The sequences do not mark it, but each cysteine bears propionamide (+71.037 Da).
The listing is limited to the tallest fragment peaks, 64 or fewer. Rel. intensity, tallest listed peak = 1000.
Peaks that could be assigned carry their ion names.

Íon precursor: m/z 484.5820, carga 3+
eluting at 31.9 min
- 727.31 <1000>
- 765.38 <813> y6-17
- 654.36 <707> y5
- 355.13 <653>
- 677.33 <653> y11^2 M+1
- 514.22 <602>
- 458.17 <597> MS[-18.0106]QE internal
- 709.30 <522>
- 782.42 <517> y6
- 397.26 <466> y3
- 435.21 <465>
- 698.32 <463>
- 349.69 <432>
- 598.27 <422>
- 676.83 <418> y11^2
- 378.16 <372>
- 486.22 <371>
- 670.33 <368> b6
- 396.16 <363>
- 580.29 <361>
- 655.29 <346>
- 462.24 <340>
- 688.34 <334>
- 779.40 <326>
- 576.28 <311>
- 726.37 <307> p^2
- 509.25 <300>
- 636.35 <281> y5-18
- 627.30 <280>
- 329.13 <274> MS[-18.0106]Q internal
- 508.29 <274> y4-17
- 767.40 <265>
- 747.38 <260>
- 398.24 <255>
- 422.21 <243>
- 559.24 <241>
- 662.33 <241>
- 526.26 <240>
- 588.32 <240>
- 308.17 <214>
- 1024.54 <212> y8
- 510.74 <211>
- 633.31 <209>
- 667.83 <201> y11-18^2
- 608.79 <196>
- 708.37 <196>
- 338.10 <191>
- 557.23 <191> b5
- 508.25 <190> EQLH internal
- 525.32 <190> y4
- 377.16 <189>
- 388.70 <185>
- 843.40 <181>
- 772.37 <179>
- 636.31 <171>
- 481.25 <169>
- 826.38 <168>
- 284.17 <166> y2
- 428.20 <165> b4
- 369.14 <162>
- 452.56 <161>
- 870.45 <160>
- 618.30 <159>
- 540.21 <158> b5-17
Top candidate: VMS[-18.0106]QEIQEQLHK (confidence 0.75); VMSQE[-18.0106]IQEQLHK (confidence 0.15)
Positional isomers that this scan does not fully resolve.
Protein: Cytoplasmic dynein 1 heavy chain 1 (DYNC1H1, Q14204)
Organism: Homo sapiens
Measured neutral mass: 1450.724 Da

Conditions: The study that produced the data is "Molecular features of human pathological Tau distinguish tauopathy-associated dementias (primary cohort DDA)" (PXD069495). The sample under study is from Homo sapiens. Sample conditions: material: cerebral cortex; clinical group: chronic traumatic encephalopathy; extract: sarkosyl-insoluble fraction. Protease used: trypsin. Instrument = timsTOF Pro.